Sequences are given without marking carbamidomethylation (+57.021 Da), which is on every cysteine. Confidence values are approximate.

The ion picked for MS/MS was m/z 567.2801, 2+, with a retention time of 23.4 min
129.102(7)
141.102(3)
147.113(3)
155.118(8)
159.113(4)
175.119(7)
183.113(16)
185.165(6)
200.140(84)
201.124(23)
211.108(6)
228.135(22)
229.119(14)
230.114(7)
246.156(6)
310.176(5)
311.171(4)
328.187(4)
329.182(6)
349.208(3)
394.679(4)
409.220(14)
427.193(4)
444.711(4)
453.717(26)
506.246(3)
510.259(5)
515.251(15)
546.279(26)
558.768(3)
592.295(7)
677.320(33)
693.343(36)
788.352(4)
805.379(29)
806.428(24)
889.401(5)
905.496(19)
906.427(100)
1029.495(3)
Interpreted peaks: 175.12 -> y1+ | 200.14 -> a2+ | 211.11 -> b2-NH3+ | 228.14 -> b2+ | 230.11 -> int TQ | 246.16 -> y2+ | 311.17 -> b3-H2O+ | 329.18 -> b3+ | 394.68 -> y6-NH3++ | 409.22 -> y3+ | 453.72 -> y7++ | 510.26 -> y8++ | 546.28 -> y4+ | 558.77 -> precursor-NH3++ | 677.32 -> y5+ | 788.35 -> y6-NH3+ | 805.38 -> y6+ | 889.40 -> y7-NH3+ | 906.43 -> y7+
Best match: NITQMHYAR
Reliability: 0.99
Other possibilities: n/a
Mods: none | Mass error: +0.8 ppm | Share of listed intensity explained: 65% | Backbone bonds with an ion: 8 of 8 | Order not fixed by the main ion series: none

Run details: The study covers Sulfurospirillum multivorans and Sulfurospirillum cavolei NBRC 109482. Recorded for this sample: material: cells; extract: crude extract, short SDS gel cleanup. Protease used: trypsin. Fragmentation: HCD; instrument: Orbitrap Fusion.